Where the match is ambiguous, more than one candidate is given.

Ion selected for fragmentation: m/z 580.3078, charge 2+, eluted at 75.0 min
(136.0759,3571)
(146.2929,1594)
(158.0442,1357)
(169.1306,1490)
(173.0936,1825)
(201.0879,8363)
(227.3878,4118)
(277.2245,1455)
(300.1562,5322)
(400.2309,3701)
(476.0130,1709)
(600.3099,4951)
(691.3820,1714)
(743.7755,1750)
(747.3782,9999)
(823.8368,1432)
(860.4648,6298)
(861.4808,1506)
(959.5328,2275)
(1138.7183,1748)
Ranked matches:
1) AEVIFAEPQR (99%)
Elemental formula: C52H82N14O16
Calculated mass: 1158.6033 Da
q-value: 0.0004
Taxon: Streptococcus pneumoniae
Neutral mass: 1158.601 Da
Order taken from the database: A1-E2, A6-E7, P8-R10
Peak identities:
173.09	a2
201.09	b2
300.16	b3
400.23	y3
600.31	y5
747.38	y6
860.46	y7
959.53	y8

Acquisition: This sample is of Streptococcus pneumoniae D39 origin. The study examines how the conserved streptococcal S protein (Ess) coordinates cell wall repair and modification in Streptococcus pneumoniae. Proteins interacting with the S protein were identified by GFP-Trap pull-down of a GFP-Ess fusion strain compared with a strain expressing GFP alone as a negative control, followed by LC-MS/MS. Experimental condition: strain: D39; material: cell lysate; medium: C+Y medium; time: exponential phase (OD600 0.2); extract: GFP-Trap pull-down. The sample was digested using trypsin. The peptides were measured on Orbitrap Exploris 480.